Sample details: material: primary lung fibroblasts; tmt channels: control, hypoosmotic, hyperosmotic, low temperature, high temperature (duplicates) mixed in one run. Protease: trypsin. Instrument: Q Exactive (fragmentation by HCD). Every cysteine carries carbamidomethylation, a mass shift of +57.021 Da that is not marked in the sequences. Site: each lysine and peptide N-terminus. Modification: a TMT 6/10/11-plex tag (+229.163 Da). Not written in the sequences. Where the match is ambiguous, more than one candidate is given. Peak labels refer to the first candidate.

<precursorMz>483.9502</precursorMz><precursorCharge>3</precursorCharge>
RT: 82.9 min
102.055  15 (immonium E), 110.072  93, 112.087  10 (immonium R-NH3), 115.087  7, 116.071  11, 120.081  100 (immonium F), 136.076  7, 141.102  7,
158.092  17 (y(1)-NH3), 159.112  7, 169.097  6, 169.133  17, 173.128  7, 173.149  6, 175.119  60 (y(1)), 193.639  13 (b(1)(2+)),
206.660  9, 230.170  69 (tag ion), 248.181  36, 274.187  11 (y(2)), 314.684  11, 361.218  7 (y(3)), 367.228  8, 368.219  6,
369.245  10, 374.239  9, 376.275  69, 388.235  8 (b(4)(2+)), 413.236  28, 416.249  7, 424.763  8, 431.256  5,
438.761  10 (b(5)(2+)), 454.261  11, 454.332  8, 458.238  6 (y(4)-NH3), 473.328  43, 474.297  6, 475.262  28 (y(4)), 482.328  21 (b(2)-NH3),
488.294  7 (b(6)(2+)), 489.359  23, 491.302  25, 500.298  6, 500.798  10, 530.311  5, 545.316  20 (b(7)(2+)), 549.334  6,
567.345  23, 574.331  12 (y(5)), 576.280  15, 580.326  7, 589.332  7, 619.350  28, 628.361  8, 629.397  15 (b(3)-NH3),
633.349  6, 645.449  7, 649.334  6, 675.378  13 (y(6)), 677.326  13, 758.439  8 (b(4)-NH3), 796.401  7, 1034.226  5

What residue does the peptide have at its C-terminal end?
Arginine, symbol R.

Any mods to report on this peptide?
The answer is no.

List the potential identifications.
RIFETVNSVR (high)